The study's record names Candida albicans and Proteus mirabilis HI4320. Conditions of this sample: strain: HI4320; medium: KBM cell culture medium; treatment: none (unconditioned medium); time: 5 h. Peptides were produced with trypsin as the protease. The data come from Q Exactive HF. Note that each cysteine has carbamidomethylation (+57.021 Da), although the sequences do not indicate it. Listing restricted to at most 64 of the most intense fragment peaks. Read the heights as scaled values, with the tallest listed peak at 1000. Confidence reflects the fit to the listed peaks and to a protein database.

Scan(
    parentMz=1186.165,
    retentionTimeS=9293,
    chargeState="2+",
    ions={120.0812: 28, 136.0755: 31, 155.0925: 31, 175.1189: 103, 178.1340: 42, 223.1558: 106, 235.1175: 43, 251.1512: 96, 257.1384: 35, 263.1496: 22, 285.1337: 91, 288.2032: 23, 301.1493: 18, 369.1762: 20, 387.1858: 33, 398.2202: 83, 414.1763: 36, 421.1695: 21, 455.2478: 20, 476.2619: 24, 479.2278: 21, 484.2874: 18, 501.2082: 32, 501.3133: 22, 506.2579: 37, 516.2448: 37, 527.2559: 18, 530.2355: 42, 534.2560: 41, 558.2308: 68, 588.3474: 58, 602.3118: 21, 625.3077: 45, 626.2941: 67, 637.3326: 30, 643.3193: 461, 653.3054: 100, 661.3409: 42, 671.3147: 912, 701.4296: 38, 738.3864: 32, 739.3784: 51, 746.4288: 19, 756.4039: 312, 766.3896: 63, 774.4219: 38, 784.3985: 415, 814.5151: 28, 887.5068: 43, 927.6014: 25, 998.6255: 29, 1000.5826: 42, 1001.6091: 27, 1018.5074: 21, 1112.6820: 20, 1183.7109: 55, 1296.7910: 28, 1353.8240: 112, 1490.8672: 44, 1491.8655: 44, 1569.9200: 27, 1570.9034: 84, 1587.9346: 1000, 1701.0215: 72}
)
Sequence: LGSEFHIPHGLANALLISNVIR
Est. probability: 0.99
Cleavages seen: 17 of 21
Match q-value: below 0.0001
Residues the ladder does not order: L1-E4, N19-V20
Labelled peaks:
y15 1587.9346
b6 671.3147
a6 643.3193
b7 784.3985
a7 756.4039
y13 1353.8240
internal-HI-CO 223.1558
y1 175.1189
b6-H2O 653.3054
internal-HI 251.1512
internal-FH 285.1337
y15-NH3 1570.9034
internal-FHI 398.2202
y16 1701.0215
b7-H2O 766.3896
y5 588.3474
y11 1183.7109
y14 M+1 1491.8655
y14 1490.8672
internal-PH 235.1175
b5 534.2560
y6 701.4296
a5 506.2579
b5-H2O 516.2448
internal-EFH 414.1763
internal-FH-CO 257.1384
b4 387.1858
internal-SEFH 501.2082
y9 998.6255
y7 814.5151
y12 1296.7910
immonium F 120.0812
y15-H2O 1569.9200
y8 927.6014
internal-PHGLA 476.2619
y2 288.2032
y4 501.3133
internal-GSEF 421.1695
b9 1018.5074
b4-H2O 369.1762
y10 1112.6820
y4-NH3 484.2874
internal-SNV 301.1493